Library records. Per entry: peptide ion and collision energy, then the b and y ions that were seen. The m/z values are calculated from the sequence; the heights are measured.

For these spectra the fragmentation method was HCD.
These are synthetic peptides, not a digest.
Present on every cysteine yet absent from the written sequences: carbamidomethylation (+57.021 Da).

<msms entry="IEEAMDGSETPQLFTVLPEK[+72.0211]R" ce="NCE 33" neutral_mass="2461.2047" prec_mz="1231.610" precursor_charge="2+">
<peak_list>
  <peak moz="175.119" i="180" ann="y1"/>
  <peak moz="243.134" i="151" ann="b2"/>
  <peak moz="372.177" i="156" ann="b3"/>
  <peak moz="375.235" i="254" ann="y2"/>
  <peak moz="443.214" i="112" ann="b4"/>
  <peak moz="504.278" i="55" ann="y3"/>
  <peak moz="574.254" i="36" ann="b5"/>
  <peak moz="601.330" i="1000" ann="y4"/>
  <peak moz="714.414" i="575" ann="y5"/>
  <peak moz="813.483" i="148" ann="y6"/>
  <peak moz="914.531" i="344" ann="y7"/>
  <peak moz="1061.599" i="266" ann="y8"/>
  <peak moz="1063.425" i="29" ann="b10"/>
  <peak moz="1174.683" i="126" ann="y9"/>
  <peak moz="1302.742" i="31" ann="y10"/>
  <peak moz="1399.794" i="856" ann="y11"/>
  <peak moz="1500.842" i="218" ann="y12"/>
  <peak moz="1629.885" i="72" ann="y13"/>
  <peak moz="1716.917" i="67" ann="y14"/>
  <peak moz="1773.938" i="124" ann="y15"/>
  <peak moz="1888.965" i="70" ann="y16"/>
</peak_list>
</msms>

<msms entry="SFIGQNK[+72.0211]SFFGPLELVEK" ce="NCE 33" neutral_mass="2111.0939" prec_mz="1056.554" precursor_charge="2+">
<peak_list>
  <peak moz="147.113" i="537" ann="y1"/>
  <peak moz="235.108" i="814" ann="b2"/>
  <peak moz="276.155" i="411" ann="y2"/>
  <peak moz="348.192" i="110" ann="b3"/>
  <peak moz="375.224" i="250" ann="y3"/>
  <peak moz="488.308" i="298" ann="y4"/>
  <peak moz="516.292" i="99" ann="y9(2+)"/>
  <peak moz="617.350" i="125" ann="y5"/>
  <peak moz="827.487" i="159" ann="y7"/>
  <peak moz="847.431" i="112" ann="b7"/>
  <peak moz="854.451" i="1000" ann="y14(2+)"/>
  <peak moz="884.509" i="412" ann="y8"/>
  <peak moz="1031.577" i="171" ann="y9"/>
  <peak moz="1178.646" i="212" ann="y10"/>
  <peak moz="1265.678" i="650" ann="y11"/>
  <peak moz="1465.794" i="151" ann="y12"/>
</peak_list>
</msms>

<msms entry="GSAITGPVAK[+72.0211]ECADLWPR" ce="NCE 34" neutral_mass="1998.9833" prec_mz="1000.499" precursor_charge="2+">
<peak_list>
  <peak moz="145.061" i="28" ann="b2"/>
  <peak moz="175.119" i="277" ann="y1"/>
  <peak moz="216.098" i="436" ann="b3"/>
  <peak moz="272.172" i="879" ann="y2"/>
  <peak moz="329.182" i="145" ann="b4"/>
  <peak moz="430.230" i="132" ann="b5"/>
  <peak moz="458.251" i="451" ann="y3"/>
  <peak moz="487.251" i="115" ann="b6"/>
  <peak moz="571.335" i="926" ann="y4"/>
  <peak moz="683.372" i="22" ann="b8"/>
  <peak moz="686.362" i="224" ann="y5"/>
  <peak moz="754.409" i="38" ann="b9"/>
  <peak moz="757.399" i="265" ann="y6"/>
  <peak moz="864.917" i="21" ann="b16(2+)"/>
  <peak moz="1570.768" i="1000" ann="y13"/>
  <peak moz="1728.826" i="803" ann="b16"/>
</peak_list>
</msms>

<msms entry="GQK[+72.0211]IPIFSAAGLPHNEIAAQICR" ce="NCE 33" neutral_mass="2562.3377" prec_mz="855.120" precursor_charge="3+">
<peak_list>
  <peak moz="175.119" i="40" ann="y1"/>
  <peak moz="186.087" i="88" ann="b2"/>
  <peak moz="386.203" i="1000" ann="b3"/>
  <peak moz="499.287" i="68" ann="b4"/>
  <peak moz="654.828" i="64" ann="y11(2+)"/>
  <peak moz="739.880" i="9" ann="y13(2+)"/>
  <peak moz="1142.620" i="26" ann="b11"/>
  <peak moz="1478.753" i="41" ann="y13"/>
</peak_list>
</msms>

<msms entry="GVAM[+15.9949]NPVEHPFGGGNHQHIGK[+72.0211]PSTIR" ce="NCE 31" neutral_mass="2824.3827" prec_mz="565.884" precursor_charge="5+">
<peak_list>
  <peak moz="157.097" i="1000" ann="b2"/>
  <peak moz="175.119" i="389" ann="y1"/>
  <peak moz="228.134" i="286" ann="b3"/>
  <peak moz="287.171" i="282" ann="y5(2+)"/>
  <peak moz="288.203" i="28" ann="y2"/>
  <peak moz="389.251" i="37" ann="y3"/>
  <peak moz="472.282" i="23" ann="y8(2+)"/>
  <peak moz="476.221" i="50" ann="b9(2+)"/>
  <peak moz="476.283" i="76" ann="y4"/>
  <peak moz="489.213" i="28" ann="b5"/>
  <peak moz="506.271" i="441" ann="y13(3+)"/>
  <peak moz="540.812" i="192" ann="y9(2+)"/>
  <peak moz="573.336" i="615" ann="y5"/>
  <peak moz="604.841" i="61" ann="y10(2+)"/>
  <peak moz="625.659" i="34" ann="y17(3+)"/>
  <peak moz="628.285" i="30" ann="b18(3+)"/>
  <peak moz="655.303" i="5" ann="b13(2+)"/>
  <peak moz="671.345" i="14" ann="y18(3+)"/>
  <peak moz="714.359" i="63" ann="y19(3+)"/>
  <peak moz="740.836" i="12" ann="b15(2+)"/>
  <peak moz="773.452" i="29" ann="y6"/>
  <peak moz="779.733" i="152" ann="y21(3+)"/>
  <peak moz="809.365" i="4" ann="b16(2+)"/>
  <peak moz="815.924" i="21" ann="y15(2+)"/>
  <peak moz="817.747" i="61" ann="y22(3+)"/>
  <peak moz="830.473" i="304" ann="y7"/>
  <peak moz="866.759" i="2" ann="y23(3+)"/>
  <peak moz="884.431" i="8" ann="b25(3+)"/>
  <peak moz="943.557" i="120" ann="y8"/>
  <peak moz="1006.514" i="8" ann="y18(2+)"/>
  <peak moz="1071.035" i="16" ann="y19(2+)"/>
  <peak moz="1080.616" i="88" ann="y9"/>
  <peak moz="1208.675" i="15" ann="y10"/>
</peak_list>
</msms>

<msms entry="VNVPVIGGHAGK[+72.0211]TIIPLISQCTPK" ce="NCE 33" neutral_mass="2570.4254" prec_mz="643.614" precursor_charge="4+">
<peak_list>
  <peak moz="147.113" i="64" ann="y1"/>
  <peak moz="214.119" i="1000" ann="b2"/>
  <peak moz="244.166" i="85" ann="y2"/>
  <peak moz="313.187" i="175" ann="b3"/>
  <peak moz="345.213" i="21" ann="y3"/>
  <peak moz="473.755" i="43" ann="y8(2+)"/>
  <peak moz="651.862" i="59" ann="b13(2+)"/>
  <peak moz="685.889" i="25" ann="y12(2+)"/>
  <peak moz="720.334" i="177" ann="y6"/>
  <peak moz="833.419" i="205" ann="y7"/>
  <peak moz="946.503" i="60" ann="y8"/>
</peak_list>
</msms>

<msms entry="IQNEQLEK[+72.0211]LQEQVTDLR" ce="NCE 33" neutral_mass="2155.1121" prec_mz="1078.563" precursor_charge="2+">
<peak_list>
  <peak moz="175.119" i="199" ann="y1"/>
  <peak moz="242.150" i="328" ann="b2"/>
  <peak moz="288.203" i="1000" ann="y2"/>
  <peak moz="356.193" i="134" ann="b3"/>
  <peak moz="403.230" i="116" ann="y3"/>
  <peak moz="485.235" i="203" ann="b4"/>
  <peak moz="504.278" i="244" ann="y4"/>
  <peak moz="603.346" i="157" ann="y5"/>
  <peak moz="613.294" i="90" ann="b5"/>
  <peak moz="726.378" i="55" ann="b6"/>
  <peak moz="731.405" i="252" ann="y6"/>
  <peak moz="855.421" i="29" ann="b7"/>
  <peak moz="860.447" i="320" ann="y7"/>
  <peak moz="988.506" i="575" ann="y8"/>
  <peak moz="1055.537" i="47" ann="b8"/>
  <peak moz="1101.590" i="601" ann="y9"/>
  <peak moz="1168.621" i="18" ann="b9"/>
  <peak moz="1301.706" i="490" ann="y10"/>
  <peak moz="1430.749" i="543" ann="y11"/>
  <peak moz="1543.833" i="357" ann="y12"/>
  <peak moz="1553.781" i="17" ann="b12"/>
  <peak moz="1671.891" i="129" ann="y13"/>
  <peak moz="1800.934" i="55" ann="y14"/>
  <peak moz="1914.977" i="95" ann="y15"/>
</peak_list>
</msms>

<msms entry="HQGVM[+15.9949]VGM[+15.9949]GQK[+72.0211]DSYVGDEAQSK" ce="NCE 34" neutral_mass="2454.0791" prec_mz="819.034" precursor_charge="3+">
<peak_list>
  <peak moz="147.113" i="195" ann="y1"/>
  <peak moz="181.605" i="156" ann="y3(2+)"/>
  <peak moz="234.145" i="228" ann="y2"/>
  <peak moz="266.125" i="172" ann="b2"/>
  <peak moz="285.129" i="50" ann="b5(2+)"/>
  <peak moz="362.203" i="140" ann="y3"/>
  <peak moz="363.174" i="104" ann="b7(2+)"/>
  <peak moz="422.215" i="153" ann="b4"/>
  <peak moz="433.241" i="194" ann="y4"/>
  <peak moz="562.283" i="202" ann="y5"/>
  <peak moz="569.250" i="259" ann="b5"/>
  <peak moz="629.289" i="64" ann="b11(2+)"/>
  <peak moz="668.318" i="182" ann="b6"/>
  <peak moz="677.310" i="105" ann="y6"/>
  <peak moz="725.340" i="147" ann="b7"/>
  <peak moz="730.319" i="56" ann="b13(2+)"/>
  <peak moz="734.332" i="1000" ann="y7"/>
  <peak moz="833.400" i="624" ann="y8"/>
  <peak moz="872.375" i="172" ann="b8"/>
  <peak moz="996.463" i="247" ann="y9"/>
  <peak moz="1057.455" i="199" ann="b10"/>
  <peak moz="1083.495" i="256" ann="y10"/>
  <peak moz="1198.522" i="275" ann="y11"/>
  <peak moz="1398.638" i="67" ann="y12"/>
</peak_list>
</msms>

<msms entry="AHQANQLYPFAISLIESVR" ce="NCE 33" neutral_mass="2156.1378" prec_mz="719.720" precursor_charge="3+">
<peak_list>
  <peak moz="175.119" i="132" ann="y1"/>
  <peak moz="209.103" i="77" ann="b2"/>
  <peak moz="261.625" i="53" ann="b5(2+)"/>
  <peak moz="274.187" i="29" ann="y2"/>
  <peak moz="325.654" i="135" ann="b6(2+)"/>
  <peak moz="337.162" i="109" ann="b3"/>
  <peak moz="361.219" i="156" ann="y3"/>
  <peak moz="382.196" i="77" ann="b7(2+)"/>
  <peak moz="408.199" i="66" ann="b4"/>
  <peak moz="463.728" i="53" ann="b8(2+)"/>
  <peak moz="490.262" i="195" ann="y4"/>
  <peak moz="512.254" i="66" ann="b9(2+)"/>
  <peak moz="522.242" i="103" ann="b5"/>
  <peak moz="585.788" i="16" ann="b10(2+)"/>
  <peak moz="603.346" i="352" ann="y5"/>
  <peak moz="616.356" i="74" ann="y11(2+)"/>
  <peak moz="621.307" i="30" ann="b11(2+)"/>
  <peak moz="650.300" i="476" ann="b6"/>
  <peak moz="697.888" i="15" ann="y12(2+)"/>
  <peak moz="716.430" i="251" ann="y6"/>
  <peak moz="763.385" i="560" ann="b7"/>
  <peak moz="803.462" i="786" ann="y7"/>
  <peak moz="916.546" i="438" ann="y8"/>
  <peak moz="926.448" i="526" ann="b8"/>
  <peak moz="987.583" i="430" ann="y9"/>
  <peak moz="1134.652" i="216" ann="y10"/>
  <peak moz="1170.569" i="27" ann="b10"/>
  <peak moz="1231.704" i="1000" ann="y11"/>
  <peak moz="1241.606" i="71" ann="b11"/>
  <peak moz="1394.768" i="71" ann="y12"/>
</peak_list>
</msms>

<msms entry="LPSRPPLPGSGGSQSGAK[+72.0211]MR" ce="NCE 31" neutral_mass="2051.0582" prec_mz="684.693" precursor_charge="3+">
<peak_list>
  <peak moz="175.119" i="1000" ann="y1"/>
  <peak moz="211.144" i="31" ann="b2"/>
  <peak moz="276.169" i="96" ann="b5(2+)"/>
  <peak moz="298.176" i="40" ann="b3"/>
  <peak moz="306.159" i="56" ann="y2"/>
  <peak moz="324.695" i="75" ann="b6(2+)"/>
  <peak moz="361.187" i="43" ann="y6(2+)"/>
  <peak moz="425.216" i="18" ann="y7(2+)"/>
  <peak moz="429.763" i="30" ann="b8(2+)"/>
  <peak moz="454.277" i="59" ann="b4"/>
  <peak moz="458.274" i="42" ann="b9(2+)"/>
  <peak moz="468.732" i="7" ann="y8(2+)"/>
  <peak moz="501.790" i="28" ann="b10(2+)"/>
  <peak moz="506.276" i="22" ann="y3"/>
  <peak moz="551.330" i="9" ann="b5"/>
  <peak moz="558.812" i="45" ann="b12(2+)"/>
  <peak moz="569.269" i="32" ann="y11(2+)"/>
  <peak moz="602.328" i="122" ann="b13(2+)"/>
  <peak moz="634.334" i="256" ann="y5"/>
  <peak moz="646.307" i="511" ann="y13(2+)"/>
  <peak moz="648.383" i="206" ann="b6"/>
  <peak moz="666.357" i="168" ann="b14(2+)"/>
  <peak moz="721.366" i="515" ann="y6"/>
  <peak moz="773.902" i="26" ann="b17(2+)"/>
  <peak moz="799.901" i="22" ann="y16(2+)"/>
  <peak moz="849.425" i="157" ann="y7"/>
  <peak moz="877.952" i="25" ann="y17(2+)"/>
  <peak moz="915.541" i="43" ann="b9"/>
  <peak moz="921.468" i="113" ann="y18(2+)"/>
  <peak moz="936.457" i="21" ann="y8"/>
  <peak moz="969.994" i="156" ann="y19(2+)"/>
  <peak moz="993.478" i="83" ann="y9"/>
  <peak moz="1002.573" i="66" ann="b10"/>
  <peak moz="1050.500" i="105" ann="y10"/>
  <peak moz="1059.595" i="40" ann="b11"/>
  <peak moz="1116.616" i="11" ann="b12"/>
  <peak moz="1137.532" i="45" ann="y11"/>
  <peak moz="1194.553" i="143" ann="y12"/>
  <peak moz="1203.648" i="11" ann="b13"/>
  <peak moz="1291.606" i="38" ann="y13"/>
</peak_list>
</msms>